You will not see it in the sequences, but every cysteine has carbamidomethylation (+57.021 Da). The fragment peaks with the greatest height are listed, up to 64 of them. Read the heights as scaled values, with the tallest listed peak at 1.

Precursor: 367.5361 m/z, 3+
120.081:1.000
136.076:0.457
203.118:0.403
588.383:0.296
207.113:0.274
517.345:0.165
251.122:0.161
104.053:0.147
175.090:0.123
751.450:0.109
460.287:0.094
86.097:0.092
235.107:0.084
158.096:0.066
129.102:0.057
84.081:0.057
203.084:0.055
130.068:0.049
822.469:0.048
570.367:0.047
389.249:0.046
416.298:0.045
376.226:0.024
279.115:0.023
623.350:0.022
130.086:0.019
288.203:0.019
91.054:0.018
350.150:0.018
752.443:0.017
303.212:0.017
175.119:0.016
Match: FMAYATLRK (confidence 99%)
Formula: C51H81N13O12S; Backbone bonds with an ion: 6 of 8; Neutral mass: 1099.586 Da
Marked peaks: y2 303.212 | y3 416.298 | y4 517.345 | y5 588.383 | y6 751.450 | y6++ 376.226 | b2 279.115 | b3 350.150 | y1-H2O 129.102 | y1-NH3 130.086 | y5-H2O 570.367 | a2 251.122 | int(MA-CO) 175.090 | int(MA) 203.084 | int(AY-CO) 207.113 | int(AY) 235.107 | imm. K-NH3 84.081 | imm. L/I 86.097 | imm. M 104.053 | imm. F 120.081 | imm. Y 136.076

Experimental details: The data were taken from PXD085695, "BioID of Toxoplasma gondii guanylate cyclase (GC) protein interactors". The sample was obtained from Toxoplasma gondii RH. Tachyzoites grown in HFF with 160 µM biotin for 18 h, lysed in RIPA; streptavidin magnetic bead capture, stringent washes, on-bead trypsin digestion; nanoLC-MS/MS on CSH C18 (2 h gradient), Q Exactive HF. Experimental condition: strain: RH; material: tachyzoites (purified from human foreskin fibroblasts); treatment: biotin 160 µM; time: 18 h; medium: D10 medium on human foreskin fibroblasts; extract: streptavidin pull-down of biotinylated proteins, on-bead trypsin digest. Digestion: trypsin.